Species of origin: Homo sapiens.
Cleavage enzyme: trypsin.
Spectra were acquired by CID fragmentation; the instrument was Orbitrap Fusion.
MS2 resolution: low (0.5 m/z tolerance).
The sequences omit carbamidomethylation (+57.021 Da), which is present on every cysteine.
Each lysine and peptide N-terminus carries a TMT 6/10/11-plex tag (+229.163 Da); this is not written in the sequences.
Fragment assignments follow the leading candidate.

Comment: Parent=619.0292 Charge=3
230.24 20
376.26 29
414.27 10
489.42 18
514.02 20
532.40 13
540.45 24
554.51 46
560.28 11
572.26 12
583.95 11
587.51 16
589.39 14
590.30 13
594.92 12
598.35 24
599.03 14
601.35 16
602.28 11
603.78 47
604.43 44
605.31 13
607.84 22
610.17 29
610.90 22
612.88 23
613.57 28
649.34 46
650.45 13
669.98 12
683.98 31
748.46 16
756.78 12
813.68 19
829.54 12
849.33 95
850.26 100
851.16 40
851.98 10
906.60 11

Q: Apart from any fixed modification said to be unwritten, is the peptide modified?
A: No, none to report.

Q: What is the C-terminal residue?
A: K, lysine.

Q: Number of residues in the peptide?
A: 10 amino acid residues.

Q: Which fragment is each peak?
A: y1 = 376.26, y2 = 489.42, b6^2+ = 554.51, b1 = 587.51, b7-H2O^2+ = 594.92, b7^2+ = 603.78, y3 = 649.34, y3 isotope = 650.45, b8^2+ = 683.98, y4 = 748.46, y5 = 849.33, y6 = 906.60

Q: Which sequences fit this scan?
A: KTTCGTVCLK
Confidence: 0.99

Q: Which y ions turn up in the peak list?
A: y1, y2, y3, y4, y5 and y6.

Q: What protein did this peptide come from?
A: CD151 antigen (CD151, P48509), residues 8 to 17.